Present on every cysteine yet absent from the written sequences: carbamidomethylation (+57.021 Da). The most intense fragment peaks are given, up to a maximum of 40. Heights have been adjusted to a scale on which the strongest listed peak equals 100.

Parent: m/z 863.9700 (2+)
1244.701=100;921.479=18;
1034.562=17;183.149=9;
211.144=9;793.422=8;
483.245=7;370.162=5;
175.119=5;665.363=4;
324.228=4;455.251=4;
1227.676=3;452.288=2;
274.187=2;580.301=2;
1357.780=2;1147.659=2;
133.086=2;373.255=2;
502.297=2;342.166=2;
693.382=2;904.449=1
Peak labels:
- 175.119: y1 +R
- 921.479: y8
- 1034.562: y9 +I
- 1147.659: y10 +I
- 904.449: y8-NH3
- 324.228: internal IIP
Call: M[Oxidation]SFVVIIPARYASTR (confidence 0.90)
Calculated mass: 1725.9236 Da
Bond coverage: 4 of 14
Protein's organism: Escherichia coli
Observed mass: 1725.925 Da
Order taken from the database: M1-V5, P8-T14

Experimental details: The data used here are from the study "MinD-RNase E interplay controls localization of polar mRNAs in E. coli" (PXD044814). Origin (species): Escherichia coli. Experimental condition: strain: chi1488 (minicell-producing); material: minicells (cell poles); extract: anti-GFP pull-down of MS2-GFP-bound RNA, on-bead tryptic digest. Proteins were digested with trypsin. Spectrometer: Q Exactive Plus. Processing: isotope clusters collapsed and converted to charge 1; other peaks left as measured.